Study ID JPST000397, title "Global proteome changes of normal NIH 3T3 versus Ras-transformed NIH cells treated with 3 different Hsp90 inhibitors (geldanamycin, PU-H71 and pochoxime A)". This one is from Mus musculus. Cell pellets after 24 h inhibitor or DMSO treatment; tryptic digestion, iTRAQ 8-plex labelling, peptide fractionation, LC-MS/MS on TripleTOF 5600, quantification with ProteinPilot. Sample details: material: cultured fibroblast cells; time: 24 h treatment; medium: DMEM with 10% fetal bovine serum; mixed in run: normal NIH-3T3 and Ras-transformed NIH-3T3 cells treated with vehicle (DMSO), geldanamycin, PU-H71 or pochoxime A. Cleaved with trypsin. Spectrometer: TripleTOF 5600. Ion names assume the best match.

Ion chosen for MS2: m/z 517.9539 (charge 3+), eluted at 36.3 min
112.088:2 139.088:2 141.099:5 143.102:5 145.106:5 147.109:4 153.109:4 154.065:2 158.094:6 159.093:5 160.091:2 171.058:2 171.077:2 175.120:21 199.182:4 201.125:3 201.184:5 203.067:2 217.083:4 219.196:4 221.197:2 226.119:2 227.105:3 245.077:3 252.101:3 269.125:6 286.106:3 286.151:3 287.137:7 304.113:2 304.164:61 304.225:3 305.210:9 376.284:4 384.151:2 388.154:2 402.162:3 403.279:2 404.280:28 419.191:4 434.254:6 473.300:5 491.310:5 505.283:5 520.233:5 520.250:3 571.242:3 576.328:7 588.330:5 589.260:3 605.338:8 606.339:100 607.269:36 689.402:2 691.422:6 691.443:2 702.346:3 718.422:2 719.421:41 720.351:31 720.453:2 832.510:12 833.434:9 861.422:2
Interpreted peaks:
- 175.120: y1 +R
- 304.164: y2 +E
- 419.191: y3 +D
- 520.233: y4 +T
- 607.269: y5 +S
- 720.351: y6 +L
- 833.434: y7 +L
- 404.280: b1 +(itraq8)-V
- 491.310: b2 +S
- 606.339: b3 +D
- 719.421: b4 +L
- 832.510: b5 +L
- 158.094: y1-NH3
- 286.151: y2-H2O
- 287.137: y2-NH3
- 402.162: y3-NH3
- 589.260: y5-H2O
- 702.346: y6-H2O
- 473.300: b2-H2O
- 588.330: b3-H2O
- 376.284: a1
- 203.067: int SD
- 217.083: int TD
- 245.077: int DE
- 304.113: int STD
- 112.088: imm R-NH3
- 305.210: cleaved tag
Putative peptide: (itraq8)-VSDLLLSTDER
P(correct): 99%
Modifications: an iTRAQ 8-plex tag on the N-terminus
Mass error: -3.9 ppm
Backbone bonds with an ion: 10 of 10
Protein match: Fatty acid synthase (Fasn, P19096)
Location: 534-544
Organism: Mus musculus
Residues whose order the peaks leave open: none